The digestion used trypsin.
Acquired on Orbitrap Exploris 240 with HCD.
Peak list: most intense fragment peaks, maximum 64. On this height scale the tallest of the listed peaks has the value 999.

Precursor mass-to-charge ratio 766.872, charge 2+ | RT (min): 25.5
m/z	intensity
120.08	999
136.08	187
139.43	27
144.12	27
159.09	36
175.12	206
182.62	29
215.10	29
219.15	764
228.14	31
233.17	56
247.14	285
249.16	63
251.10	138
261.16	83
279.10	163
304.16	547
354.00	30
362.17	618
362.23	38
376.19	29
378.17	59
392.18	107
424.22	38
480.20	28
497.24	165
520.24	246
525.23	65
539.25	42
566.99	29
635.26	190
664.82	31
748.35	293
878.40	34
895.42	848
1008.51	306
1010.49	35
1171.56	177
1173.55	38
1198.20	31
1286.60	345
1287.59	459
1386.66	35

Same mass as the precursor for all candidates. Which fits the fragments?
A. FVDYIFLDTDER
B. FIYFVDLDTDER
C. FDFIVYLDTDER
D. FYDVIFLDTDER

Pick A, FVDYIFLDTDER.

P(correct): 99%
Peak labels:
175.12 → y1 +R
304.16 → y2 +E
520.24 → y4 +TD
635.26 → y5 +D
748.35 → y6 +L
895.42 → y7 +F
1008.51 → y8 +I
1171.56 → y9 +Y
1286.60 → y10 +D
247.14 → b2 +FV
362.17 → b3 +D
525.23 → b4 +Y
219.15 → a2
497.24 → a4
215.10 → int. VD
233.17 → int. IF-CO
251.10 → int. DY-CO
261.16 → int. IF
279.10 → int. DY
376.19 → int. FLD
378.17 → int. VDY
392.18 → int. DYI
424.22 → int. YIF
539.25 → int. DYIF
120.08 → imm(F)
136.08 → imm(Y)
1287.59 → y10 13C